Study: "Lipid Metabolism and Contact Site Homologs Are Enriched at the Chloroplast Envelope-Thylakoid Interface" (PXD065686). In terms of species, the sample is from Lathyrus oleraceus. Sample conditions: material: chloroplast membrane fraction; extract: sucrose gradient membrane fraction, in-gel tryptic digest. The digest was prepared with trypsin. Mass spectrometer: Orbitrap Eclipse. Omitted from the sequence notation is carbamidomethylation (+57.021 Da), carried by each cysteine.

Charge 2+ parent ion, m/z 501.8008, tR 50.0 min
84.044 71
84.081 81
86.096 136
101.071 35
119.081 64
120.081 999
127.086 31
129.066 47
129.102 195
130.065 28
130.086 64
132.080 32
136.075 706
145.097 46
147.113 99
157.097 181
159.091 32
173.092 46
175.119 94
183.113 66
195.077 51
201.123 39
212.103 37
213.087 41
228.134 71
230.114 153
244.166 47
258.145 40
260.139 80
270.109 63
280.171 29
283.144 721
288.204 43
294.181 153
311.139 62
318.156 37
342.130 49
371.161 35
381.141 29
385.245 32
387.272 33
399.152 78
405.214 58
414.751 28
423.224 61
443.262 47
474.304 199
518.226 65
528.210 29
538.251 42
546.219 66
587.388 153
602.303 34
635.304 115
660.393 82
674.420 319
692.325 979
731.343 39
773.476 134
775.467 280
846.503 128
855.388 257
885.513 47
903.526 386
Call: VGATSLSVLR (near certain)
Modified residues: none
Formula: C43H79N13O14
Calculated monoisotopic mass: 1001.5869 Da
Peak identities: 903.53 y9, 674.42 y6, 775.47 y7, 474.30 y4, 129.10 a2, 157.10 b2, 587.39 y5, 230.11 int(GAT), 86.10 immonium L/I, 846.50 y8, 175.12 y1, 228.13 b3, 443.26 y9-H2O^2+, 885.51 y9-H2O, 288.20 y2, 212.10 int(GAT-H2O), 387.27 y3, 414.75 y8-H2O^2+
Probable co-eluting peptide: FYGPDEFK, charge 2, m/z 501.73; its peaks: 147.11 y1, 294.18 y2, 311.14 b2, 423.22 y3, 538.25 y4, 635.30 y5, 692.33 y6, 855.39 y7